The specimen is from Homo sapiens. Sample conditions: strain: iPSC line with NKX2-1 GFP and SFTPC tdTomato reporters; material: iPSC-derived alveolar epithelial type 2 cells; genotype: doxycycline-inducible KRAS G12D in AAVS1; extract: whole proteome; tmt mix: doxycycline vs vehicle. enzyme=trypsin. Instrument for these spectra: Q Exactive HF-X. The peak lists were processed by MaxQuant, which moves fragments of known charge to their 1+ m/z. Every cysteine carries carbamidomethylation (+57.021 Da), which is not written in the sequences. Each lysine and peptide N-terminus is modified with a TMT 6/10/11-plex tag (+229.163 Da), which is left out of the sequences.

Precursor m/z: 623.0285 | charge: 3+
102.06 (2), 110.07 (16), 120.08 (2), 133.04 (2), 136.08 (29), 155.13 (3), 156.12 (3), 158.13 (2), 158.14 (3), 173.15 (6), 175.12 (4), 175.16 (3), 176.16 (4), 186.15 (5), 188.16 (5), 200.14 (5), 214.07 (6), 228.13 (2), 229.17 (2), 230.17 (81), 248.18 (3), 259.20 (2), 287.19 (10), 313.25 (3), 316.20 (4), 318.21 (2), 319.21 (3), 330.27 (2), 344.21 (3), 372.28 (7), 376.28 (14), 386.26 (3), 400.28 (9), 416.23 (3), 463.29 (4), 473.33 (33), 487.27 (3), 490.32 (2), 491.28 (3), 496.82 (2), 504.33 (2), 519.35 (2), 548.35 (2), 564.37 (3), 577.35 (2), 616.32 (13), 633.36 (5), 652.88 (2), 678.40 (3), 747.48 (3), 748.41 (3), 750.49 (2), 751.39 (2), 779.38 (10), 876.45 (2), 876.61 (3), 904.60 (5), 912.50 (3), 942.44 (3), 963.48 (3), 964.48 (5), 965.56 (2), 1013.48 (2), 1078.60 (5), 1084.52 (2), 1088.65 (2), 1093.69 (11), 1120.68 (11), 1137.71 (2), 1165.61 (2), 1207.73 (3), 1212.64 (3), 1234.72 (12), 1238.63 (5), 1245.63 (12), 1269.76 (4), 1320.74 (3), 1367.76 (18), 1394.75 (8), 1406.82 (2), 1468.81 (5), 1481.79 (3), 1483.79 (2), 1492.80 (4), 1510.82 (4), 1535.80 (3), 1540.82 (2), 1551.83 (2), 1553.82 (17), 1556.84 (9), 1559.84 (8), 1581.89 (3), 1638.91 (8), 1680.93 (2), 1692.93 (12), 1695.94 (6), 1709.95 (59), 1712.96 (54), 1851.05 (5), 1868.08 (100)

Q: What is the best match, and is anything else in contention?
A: GLFKSENCPK
Confidence: 99%

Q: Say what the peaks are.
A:
102.06 immonium E
120.08 immonium F
133.04 immonium C(cam)
230.17 tag ion
259.20 a(1)
287.19 b(1)
372.28 a(2)
376.28 y(1)
400.28 b(2)
473.33 y(2)
519.35 a(3)
633.36 y(3)
876.45 y(5)
876.61 a(4)
904.60 b(4)
963.48 y(6)
1120.68 b(6)
1234.72 b(7)
1320.74 y(7)
1394.75 b(8)